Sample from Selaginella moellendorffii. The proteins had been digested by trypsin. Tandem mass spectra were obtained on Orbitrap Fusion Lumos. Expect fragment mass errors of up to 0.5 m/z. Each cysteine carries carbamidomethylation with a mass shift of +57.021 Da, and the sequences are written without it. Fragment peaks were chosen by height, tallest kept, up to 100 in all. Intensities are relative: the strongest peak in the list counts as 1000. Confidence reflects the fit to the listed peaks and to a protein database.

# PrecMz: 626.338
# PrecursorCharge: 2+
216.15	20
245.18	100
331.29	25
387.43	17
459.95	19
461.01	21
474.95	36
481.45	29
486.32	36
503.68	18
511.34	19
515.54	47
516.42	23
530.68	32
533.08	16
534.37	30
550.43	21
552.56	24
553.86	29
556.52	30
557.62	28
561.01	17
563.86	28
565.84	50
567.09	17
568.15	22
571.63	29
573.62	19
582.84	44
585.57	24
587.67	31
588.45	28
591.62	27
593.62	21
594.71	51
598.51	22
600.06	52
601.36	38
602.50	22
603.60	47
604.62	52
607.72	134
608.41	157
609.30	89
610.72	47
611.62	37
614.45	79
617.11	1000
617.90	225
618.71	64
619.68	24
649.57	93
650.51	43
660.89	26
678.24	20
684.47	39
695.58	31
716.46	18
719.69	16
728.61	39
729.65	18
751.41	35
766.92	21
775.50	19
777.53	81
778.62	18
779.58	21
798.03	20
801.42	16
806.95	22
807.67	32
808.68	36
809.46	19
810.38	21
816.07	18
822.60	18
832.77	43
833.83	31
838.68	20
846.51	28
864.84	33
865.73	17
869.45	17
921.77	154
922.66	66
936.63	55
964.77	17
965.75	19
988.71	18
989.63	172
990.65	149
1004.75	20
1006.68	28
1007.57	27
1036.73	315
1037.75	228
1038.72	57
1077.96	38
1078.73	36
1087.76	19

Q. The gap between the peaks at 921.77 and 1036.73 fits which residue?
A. The gap is 114.96, which matches aspartate (D), residue mass 115.03.

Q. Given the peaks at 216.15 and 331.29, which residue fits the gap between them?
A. For a gap of 115.14, the match is aspartate (D), with residue mass 115.03.

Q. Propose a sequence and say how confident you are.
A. SKDGSQYVVIR, 0.99

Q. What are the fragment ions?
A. 216.15 -> b2+; 331.29 -> b3+; 617.11 -> prec-H2O++; 649.57 -> y5+; 650.51 -> y5+ isotope; 777.53 -> y6+; 778.62 -> y6+ isotope; 921.77 -> y8+; 922.66 -> y8+ isotope; 1036.73 -> y9+; 1037.75 -> y9+ isotope

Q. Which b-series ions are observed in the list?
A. b2 and b3.